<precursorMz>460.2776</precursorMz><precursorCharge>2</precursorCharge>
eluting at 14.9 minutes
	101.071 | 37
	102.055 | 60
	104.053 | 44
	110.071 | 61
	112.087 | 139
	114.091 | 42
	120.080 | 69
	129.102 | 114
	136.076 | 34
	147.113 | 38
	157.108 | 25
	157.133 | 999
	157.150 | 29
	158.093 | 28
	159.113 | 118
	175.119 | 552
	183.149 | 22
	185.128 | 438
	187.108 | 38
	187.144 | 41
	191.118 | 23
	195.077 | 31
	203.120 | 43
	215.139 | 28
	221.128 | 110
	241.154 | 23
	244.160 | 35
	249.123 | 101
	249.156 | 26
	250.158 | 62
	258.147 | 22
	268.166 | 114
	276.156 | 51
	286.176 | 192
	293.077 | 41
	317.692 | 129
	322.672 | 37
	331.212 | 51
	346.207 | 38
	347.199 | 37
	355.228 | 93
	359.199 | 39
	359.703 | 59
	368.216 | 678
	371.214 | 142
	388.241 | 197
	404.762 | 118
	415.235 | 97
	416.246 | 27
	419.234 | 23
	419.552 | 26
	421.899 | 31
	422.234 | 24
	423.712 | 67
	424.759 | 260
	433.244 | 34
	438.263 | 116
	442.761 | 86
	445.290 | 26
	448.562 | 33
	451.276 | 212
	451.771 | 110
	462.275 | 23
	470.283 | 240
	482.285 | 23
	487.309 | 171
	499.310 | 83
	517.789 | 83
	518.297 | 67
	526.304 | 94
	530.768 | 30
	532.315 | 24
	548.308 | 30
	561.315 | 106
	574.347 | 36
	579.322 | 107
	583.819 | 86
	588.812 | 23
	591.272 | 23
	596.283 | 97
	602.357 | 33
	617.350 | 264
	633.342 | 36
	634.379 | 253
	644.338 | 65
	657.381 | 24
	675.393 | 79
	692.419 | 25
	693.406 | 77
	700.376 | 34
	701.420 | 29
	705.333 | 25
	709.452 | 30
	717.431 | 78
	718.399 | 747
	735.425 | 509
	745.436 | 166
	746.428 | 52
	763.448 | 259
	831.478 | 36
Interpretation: AITFVGRR
Estimated confidence: 99%
Modifications: none | Molecular formula: C41H70N14O10 | Bond coverage: 6 of 7 | Order taken from the database: G6-R7
Explained peaks: 112.087 is imm R-17, 120.080 is imm F, 157.108 is y1-18, 157.133 is a2, 158.093 is y1-17, 175.119 is y1, 185.128 is b2, 187.144 is int. IT-28, 215.139 is int. IT, 221.128 is int. TF-28, 244.160 is y4^2, 249.123 is int. TF, 268.166 is b3-18, 286.176 is b3, 317.692 is y5^2, 359.703 is y6-17^2, 368.216 is y6^2, 371.214 is y3-17, 388.241 is y3, 415.235 is b4-18, 416.246 is y7-17^2, 424.759 is y7^2, 433.244 is b4, 451.276 is parent-18^2, 470.283 is y4-17, 487.309 is y4, 532.315 is b5, 617.350 is y5-17, 634.379 is y5, 718.399 is y6-17, 735.425 is y6, 745.436 is b7, 831.478 is y7-17

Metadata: The material is from Akkermansia muciniphila ATCC BAA-835. Digestion: trypsin. Spectra were acquired by HCD fragmentation; the instrument was Orbitrap Exploris 480.